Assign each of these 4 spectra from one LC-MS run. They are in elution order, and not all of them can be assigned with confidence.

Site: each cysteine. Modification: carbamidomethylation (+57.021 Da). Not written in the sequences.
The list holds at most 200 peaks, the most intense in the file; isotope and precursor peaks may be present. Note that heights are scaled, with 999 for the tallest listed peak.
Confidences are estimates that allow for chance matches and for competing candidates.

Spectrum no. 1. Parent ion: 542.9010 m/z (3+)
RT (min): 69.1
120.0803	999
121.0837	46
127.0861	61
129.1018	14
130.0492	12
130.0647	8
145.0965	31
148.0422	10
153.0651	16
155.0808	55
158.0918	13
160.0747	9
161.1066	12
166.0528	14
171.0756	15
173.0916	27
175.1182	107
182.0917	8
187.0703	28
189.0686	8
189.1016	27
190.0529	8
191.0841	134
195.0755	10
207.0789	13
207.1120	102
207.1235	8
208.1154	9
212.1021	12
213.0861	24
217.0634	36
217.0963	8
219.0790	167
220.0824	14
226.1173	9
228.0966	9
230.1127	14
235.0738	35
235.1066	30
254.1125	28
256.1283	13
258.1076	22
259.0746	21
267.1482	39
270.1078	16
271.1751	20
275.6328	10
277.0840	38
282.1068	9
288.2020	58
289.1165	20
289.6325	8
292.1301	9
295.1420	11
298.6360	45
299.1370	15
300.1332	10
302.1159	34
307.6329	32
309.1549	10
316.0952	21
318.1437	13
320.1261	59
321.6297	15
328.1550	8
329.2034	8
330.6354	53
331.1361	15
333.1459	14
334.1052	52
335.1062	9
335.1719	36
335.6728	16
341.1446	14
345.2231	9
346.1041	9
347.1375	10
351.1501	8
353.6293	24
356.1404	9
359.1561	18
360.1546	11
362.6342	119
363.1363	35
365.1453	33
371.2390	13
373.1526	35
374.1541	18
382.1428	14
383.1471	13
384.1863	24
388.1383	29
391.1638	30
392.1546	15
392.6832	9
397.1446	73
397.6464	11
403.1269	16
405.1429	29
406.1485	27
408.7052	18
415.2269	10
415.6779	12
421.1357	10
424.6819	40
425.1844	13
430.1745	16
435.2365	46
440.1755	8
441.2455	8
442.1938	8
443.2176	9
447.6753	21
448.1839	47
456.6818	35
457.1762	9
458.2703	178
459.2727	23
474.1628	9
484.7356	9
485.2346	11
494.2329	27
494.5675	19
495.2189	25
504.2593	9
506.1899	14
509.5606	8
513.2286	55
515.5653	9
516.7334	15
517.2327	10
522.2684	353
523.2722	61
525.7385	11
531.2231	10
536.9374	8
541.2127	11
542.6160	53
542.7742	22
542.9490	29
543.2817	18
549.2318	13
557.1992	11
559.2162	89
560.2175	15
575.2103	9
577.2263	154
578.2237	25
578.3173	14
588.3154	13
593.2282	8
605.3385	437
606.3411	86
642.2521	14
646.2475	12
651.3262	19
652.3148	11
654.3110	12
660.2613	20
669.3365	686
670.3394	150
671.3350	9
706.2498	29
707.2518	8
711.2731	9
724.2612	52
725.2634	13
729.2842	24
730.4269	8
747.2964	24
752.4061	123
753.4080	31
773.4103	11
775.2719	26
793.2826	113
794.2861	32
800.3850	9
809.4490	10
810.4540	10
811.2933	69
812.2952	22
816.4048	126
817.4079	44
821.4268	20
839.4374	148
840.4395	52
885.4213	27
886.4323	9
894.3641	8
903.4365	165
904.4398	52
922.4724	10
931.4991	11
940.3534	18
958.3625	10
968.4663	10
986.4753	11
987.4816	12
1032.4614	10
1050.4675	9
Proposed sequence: M(diox)ATAGEMSFFSM(ox)LR
Confidence: fair
Runners-up: MATAGEM(diox)SFFSM(ox)LR [speculative]
Too few site-determining ions to place the modification firmly.
Interpreted peaks (first sequence):
* 175.1182 = y1
* 288.2020 = y2
* 435.2365 = y3
* 522.2684 = y4
* 669.3365 = y5
* 335.1719 = y5++
* 816.4048 = y6
* 408.7052 = y6++
* 903.4365 = y7
* 235.0738 = b2
* 724.2612 = b7
* 811.2933 = b8
* 958.3625 = b9
* 158.0918 = y1-NH3
* 271.1751 = y2-NH3
* 371.2390 = y3-CH4SO
* 458.2703 = y4-CH4SO
* 504.2593 = y4-H2O
* 605.3385 = y5-CH4SO
* 651.3262 = y5-H2O
* 652.3148 = y5-NH3
* 752.4061 = y6-CH4SO
* 839.4374 = y7-CH4SO
* 885.4213 = y7-H2O
* 443.2176 = y7-H2O++
* 217.0634 = b2-H2O
* 575.2103 = b6-H2O
* 706.2498 = b7-H2O
* 793.2826 = b8-H2O
* 940.3534 = b9-H2O
* 207.0789 = a2
* 145.0965 = internal AT-CO
* 155.0808 = internal AT-H2O
* 173.0916 = internal AT
* 187.0703 = internal GE
* 191.0841 = internal MS-CO
* 207.1120 = internal SF-CO
* 212.1021 = internal TAG-H2O
* 217.0963 = internal SF-H2O
* 219.0790 = internal MS
* 230.1127 = internal TAG
* 235.1066 = internal SF
* 258.1076 = internal AGE
* 267.1482 = internal FF-CO
* 295.1420 = internal FF
* 359.1561 = internal TAGE
* 382.1428 = internal FSM(ox)
* 405.1429 = internal GEMS
* 120.0803 = imm. F
* 121.0837 = imm. F 13C
* 208.1154 = internal SF-CO 13C
* 220.0824 = internal MS 13C
* 335.6728 = y5++ 13C
* 459.2727 = y4-CH4SO 13C
* 523.2722 = y4 13C
* 606.3411 = y5-CH4SO 13C
* 670.3394 = y5 13C
* 707.2518 = b7-H2O 13C
* 725.2634 = b7 13C
* 753.4080 = y6-CH4SO 13C
* 794.2861 = b8-H2O 13C
* 812.2952 = b8 13C
* 817.4079 = y6 13C
* 840.4395 = y7-CH4SO 13C
* 886.4323 = y7-H2O 13C
* 904.4398 = y7 13C

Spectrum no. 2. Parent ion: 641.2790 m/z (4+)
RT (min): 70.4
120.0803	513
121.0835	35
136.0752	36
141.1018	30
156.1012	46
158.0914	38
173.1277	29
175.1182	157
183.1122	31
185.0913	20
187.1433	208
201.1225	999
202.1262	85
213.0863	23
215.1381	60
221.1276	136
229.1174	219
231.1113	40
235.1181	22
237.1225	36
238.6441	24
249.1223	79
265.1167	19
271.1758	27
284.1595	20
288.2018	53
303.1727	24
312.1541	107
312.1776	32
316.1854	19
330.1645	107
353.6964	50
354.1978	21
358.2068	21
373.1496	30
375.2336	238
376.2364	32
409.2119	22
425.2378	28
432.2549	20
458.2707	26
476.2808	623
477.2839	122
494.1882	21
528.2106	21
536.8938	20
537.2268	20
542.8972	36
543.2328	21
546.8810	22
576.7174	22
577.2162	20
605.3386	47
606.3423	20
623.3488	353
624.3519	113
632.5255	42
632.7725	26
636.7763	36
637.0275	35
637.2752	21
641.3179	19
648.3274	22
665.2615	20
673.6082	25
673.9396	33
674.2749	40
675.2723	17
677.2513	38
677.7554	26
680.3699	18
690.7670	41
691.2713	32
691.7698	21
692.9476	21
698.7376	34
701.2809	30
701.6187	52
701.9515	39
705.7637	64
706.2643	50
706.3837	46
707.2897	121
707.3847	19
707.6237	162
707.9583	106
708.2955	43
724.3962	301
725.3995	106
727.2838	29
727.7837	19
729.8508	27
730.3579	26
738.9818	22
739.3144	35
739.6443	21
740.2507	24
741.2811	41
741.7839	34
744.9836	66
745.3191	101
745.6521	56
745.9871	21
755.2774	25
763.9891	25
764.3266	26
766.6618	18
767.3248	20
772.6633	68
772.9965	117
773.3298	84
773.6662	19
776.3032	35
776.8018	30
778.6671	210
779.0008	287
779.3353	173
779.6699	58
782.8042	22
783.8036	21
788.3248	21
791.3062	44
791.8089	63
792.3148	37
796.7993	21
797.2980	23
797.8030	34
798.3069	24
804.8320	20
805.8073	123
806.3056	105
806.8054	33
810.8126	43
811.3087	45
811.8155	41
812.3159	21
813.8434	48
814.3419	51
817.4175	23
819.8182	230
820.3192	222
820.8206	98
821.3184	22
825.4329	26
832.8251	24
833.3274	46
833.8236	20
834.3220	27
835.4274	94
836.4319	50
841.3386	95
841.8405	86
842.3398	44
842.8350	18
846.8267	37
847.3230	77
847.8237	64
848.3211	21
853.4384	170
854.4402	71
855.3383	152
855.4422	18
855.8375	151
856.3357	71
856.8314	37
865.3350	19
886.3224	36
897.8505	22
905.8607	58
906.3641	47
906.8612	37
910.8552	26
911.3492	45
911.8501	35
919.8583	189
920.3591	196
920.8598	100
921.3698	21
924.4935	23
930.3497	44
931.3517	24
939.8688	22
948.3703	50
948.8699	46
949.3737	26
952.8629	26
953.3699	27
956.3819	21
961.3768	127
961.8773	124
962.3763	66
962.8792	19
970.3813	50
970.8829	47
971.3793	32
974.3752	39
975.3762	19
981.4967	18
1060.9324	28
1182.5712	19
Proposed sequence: DITITYNDPHGDSNGAETFTSIR + a calcium ion in place of two protons (+37.947 Da) (site open)
Confidence: good
Interpreted peaks:
* 175.1182 = y1
* 288.2018 = y2
* 375.2336 = y3
* 476.2808 = y4
* 238.6441 = y4++
* 623.3488 = y5
* 312.1776 = y5++
* 724.3962 = y6
* 853.4384 = y7
* 981.4967 = y9
* 1182.5712 = y11
* 673.6082 = y18+++
* 707.2897 = y19+++
* 744.9836 = y20+++
* 778.6671 = y21+++
* 229.1174 = b2
* 330.1645 = b3
* 974.3752 = b8
* 690.7670 = b12++
* 791.3062 = b14++
* 819.8182 = b15++
* 855.3383 = b16++
* 919.8583 = b17++
* 970.3813 = b18++
* 158.0914 = y1-NH3
* 271.1758 = y2-NH3
* 358.2068 = y3-NH3
* 458.2707 = y4-H2O
* 605.3386 = y5-H2O
* 303.1727 = y5-H2O++
* 706.3837 = y6-H2O
* 353.6964 = y6-H2O++
* 835.4274 = y7-H2O
* 312.1541 = b3-H2O
* 425.2378 = b4-H2O
* 810.8126 = b15-H2O++
* 846.8267 = b16-NH3++
* 910.8552 = b17-H2O++
* 911.3492 = b17-NH3++
* 961.3768 = b18-H2O++
* 201.1225 = a2
* 636.7763 = precursor-H2O++++
* 637.0275 = precursor-NH3++++
* 187.1433 = internal IT-CO
* 215.1381 = internal IT
* 221.1276 = internal TF-CO
* 231.1113 = internal TF-H2O
* 235.1181 = internal PH
* 237.1225 = internal TY-CO
* 249.1223 = internal TF
* 265.1167 = internal TY
* 316.1854 = internal TIT
* 120.0803 = imm. F
* 136.0752 = imm. Y
* 121.0835 = imm. F 13C
* 202.1262 = a2 13C
* 354.1978 = y6-H2O++ 13C
* 376.2364 = y3 13C
* 477.2839 = y4 13C
* 606.3423 = y5-H2O 13C
* 624.3519 = y5 13C
* 637.2752 = precursor-NH3++++ 13C
* 673.9396 = y18+++ 13C
* 674.2749 = y18+++ 13C2
* 691.2713 = b12++ 13C
* 691.7698 = b12++ 13C2
* 707.3847 = y6-H2O 13C
* 707.6237 = y19+++ 13C
* 707.9583 = y19+++ 13C2
* 708.2955 = y19+++ 13C3
* 725.3995 = y6 13C
* 745.3191 = y20+++ 13C
* 745.6521 = y20+++ 13C2
* 745.9871 = y20+++ 13C3
* 779.0008 = y21+++ 13C
* 779.3353 = y21+++ 13C2
* 779.6699 = y21+++ 13C3
* 791.8089 = b14++ 13C
* 792.3148 = b14++ 13C2
* 811.3087 = b15-H2O++ 13C
* 811.8155 = b15-H2O++ 13C2
* 812.3159 = b15-H2O++ 13C3
* 820.3192 = b15++ 13C
* 820.8206 = b15++ 13C2
* 821.3184 = b15++ 13C3
* 836.4319 = y7-H2O 13C
* 854.4402 = y7 13C
* 855.4422 = y7 13C2
* 855.8375 = b16++ 13C
* 856.3357 = b16++ 13C2
* 856.8314 = b16++ 13C3
* 911.8501 = b17-NH3++ 13C
* 920.3591 = b17++ 13C
* 920.8598 = b17++ 13C2
* 921.3698 = b17++ 13C3
* 961.8773 = b18-H2O++ 13C
* 962.3763 = b18-H2O++ 13C2
* 962.8792 = b18-H2O++ 13C3
* 970.8829 = b18++ 13C
* 971.3793 = b18++ 13C2
* 975.3762 = b8 13C

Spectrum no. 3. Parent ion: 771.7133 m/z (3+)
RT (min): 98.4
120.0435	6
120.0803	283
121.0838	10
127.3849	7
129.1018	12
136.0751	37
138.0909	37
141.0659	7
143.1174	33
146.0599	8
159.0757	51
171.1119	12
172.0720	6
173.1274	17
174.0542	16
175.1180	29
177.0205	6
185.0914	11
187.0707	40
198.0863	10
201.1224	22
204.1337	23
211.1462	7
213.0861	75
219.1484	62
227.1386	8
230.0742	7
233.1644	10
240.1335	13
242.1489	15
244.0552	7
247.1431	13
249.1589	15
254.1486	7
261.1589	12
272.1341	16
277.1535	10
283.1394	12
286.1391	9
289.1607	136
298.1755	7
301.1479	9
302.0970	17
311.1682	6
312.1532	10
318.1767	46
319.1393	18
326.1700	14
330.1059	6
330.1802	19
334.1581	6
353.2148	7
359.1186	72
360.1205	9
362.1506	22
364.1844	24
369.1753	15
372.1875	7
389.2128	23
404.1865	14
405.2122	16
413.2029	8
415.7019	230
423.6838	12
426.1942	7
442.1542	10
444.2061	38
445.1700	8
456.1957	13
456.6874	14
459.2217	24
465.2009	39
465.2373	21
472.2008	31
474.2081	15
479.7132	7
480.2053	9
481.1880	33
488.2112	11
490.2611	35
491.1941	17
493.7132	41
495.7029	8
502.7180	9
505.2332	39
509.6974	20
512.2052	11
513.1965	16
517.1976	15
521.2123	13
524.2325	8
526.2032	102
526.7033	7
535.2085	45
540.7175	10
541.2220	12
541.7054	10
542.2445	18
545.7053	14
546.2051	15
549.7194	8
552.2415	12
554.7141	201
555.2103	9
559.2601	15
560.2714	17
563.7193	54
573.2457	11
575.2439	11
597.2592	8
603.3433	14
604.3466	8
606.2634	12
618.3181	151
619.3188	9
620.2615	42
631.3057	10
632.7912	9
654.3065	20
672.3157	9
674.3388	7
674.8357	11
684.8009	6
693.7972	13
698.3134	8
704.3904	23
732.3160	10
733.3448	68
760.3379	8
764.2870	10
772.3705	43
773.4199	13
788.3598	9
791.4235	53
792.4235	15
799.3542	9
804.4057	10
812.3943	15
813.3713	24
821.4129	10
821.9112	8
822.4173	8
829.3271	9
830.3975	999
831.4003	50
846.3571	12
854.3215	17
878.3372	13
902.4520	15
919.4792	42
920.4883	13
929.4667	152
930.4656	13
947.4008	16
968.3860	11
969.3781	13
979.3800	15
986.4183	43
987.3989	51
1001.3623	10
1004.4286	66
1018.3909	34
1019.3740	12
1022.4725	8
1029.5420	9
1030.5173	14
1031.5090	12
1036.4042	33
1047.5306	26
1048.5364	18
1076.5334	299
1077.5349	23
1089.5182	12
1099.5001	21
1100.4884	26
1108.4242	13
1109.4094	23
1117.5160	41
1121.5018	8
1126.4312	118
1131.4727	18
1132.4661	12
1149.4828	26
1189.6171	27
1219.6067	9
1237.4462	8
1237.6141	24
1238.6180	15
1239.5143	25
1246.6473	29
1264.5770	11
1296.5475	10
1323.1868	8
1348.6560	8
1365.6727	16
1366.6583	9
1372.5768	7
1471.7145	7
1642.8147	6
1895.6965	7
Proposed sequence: DADGITVYLQW(kyn)QQSTLTANGK
Confidence: fair
Interpreted peaks:
* 204.1337 = y2
* 318.1767 = y3
* 389.2128 = y4
* 490.2611 = y5
* 603.3433 = y6
* 704.3904 = y7
* 791.4235 = y8
* 919.4792 = y9
* 1047.5306 = y10
* 1237.6141 = y11
* 1365.6727 = y12
* 821.4129 = y14++
* 187.0707 = b2
* 302.0970 = b3
* 359.1186 = b4
* 472.2008 = b5
* 573.2457 = b6
* 672.3157 = b7
* 129.1018 = y1-H2O
* 301.1479 = y3-NH3
* 372.1875 = y4-NH3
* 773.4199 = y8-H2O
* 902.4520 = y9-NH3
* 1030.5173 = y10-NH3
* 1219.6067 = y11-H2O
* 1348.6560 = y12-NH3
* 674.3388 = y12-H2O++
* 654.3065 = b7-H2O
* 159.0757 = a2
* 444.2061 = a5
* 136.0751 = imm. Y
* 360.1205 = b4 13C
* 604.3466 = y6 13C
* 674.8357 = y12-H2O++ 13C
* 792.4235 = y8 13C
* 821.9112 = y14++ 13C
* 822.4173 = y14++ 13C2
* 920.4883 = y9 13C
* 1048.5364 = y10 13C
* 1238.6180 = y11 13C

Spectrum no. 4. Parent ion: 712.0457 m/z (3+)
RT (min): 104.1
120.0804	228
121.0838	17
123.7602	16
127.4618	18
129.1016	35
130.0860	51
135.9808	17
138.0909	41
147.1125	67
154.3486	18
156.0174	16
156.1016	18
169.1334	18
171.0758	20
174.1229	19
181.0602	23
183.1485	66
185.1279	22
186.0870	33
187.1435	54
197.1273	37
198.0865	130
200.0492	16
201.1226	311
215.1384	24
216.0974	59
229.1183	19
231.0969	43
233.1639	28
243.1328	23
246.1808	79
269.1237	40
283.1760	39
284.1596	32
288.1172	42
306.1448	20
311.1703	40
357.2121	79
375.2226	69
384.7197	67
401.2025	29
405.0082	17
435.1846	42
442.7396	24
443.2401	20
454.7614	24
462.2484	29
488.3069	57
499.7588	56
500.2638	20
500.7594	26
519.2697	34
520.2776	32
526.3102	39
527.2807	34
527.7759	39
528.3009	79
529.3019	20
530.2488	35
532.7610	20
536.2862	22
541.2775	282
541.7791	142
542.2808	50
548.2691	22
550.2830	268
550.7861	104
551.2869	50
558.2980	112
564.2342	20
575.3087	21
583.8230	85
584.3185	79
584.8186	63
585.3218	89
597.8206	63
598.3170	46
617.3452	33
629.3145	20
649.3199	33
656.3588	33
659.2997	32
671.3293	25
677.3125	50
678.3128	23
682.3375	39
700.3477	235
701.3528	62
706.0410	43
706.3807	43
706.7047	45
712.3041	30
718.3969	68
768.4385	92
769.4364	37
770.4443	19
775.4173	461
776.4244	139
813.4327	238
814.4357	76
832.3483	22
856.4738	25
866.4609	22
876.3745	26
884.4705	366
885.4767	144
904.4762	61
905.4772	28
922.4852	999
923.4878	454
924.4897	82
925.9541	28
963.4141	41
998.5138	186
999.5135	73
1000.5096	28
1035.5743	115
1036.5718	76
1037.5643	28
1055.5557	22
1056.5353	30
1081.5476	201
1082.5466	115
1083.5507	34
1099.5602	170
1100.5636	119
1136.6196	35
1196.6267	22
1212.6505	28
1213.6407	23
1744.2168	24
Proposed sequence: no peptide assigned

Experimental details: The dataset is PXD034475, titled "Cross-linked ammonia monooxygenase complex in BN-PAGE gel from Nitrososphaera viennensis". Organism of origin: Nitrososphaera viennensis EN76. Peptides were produced with trypsin as the protease. MS2 spectra: HCD, acquired on Q Exactive HF.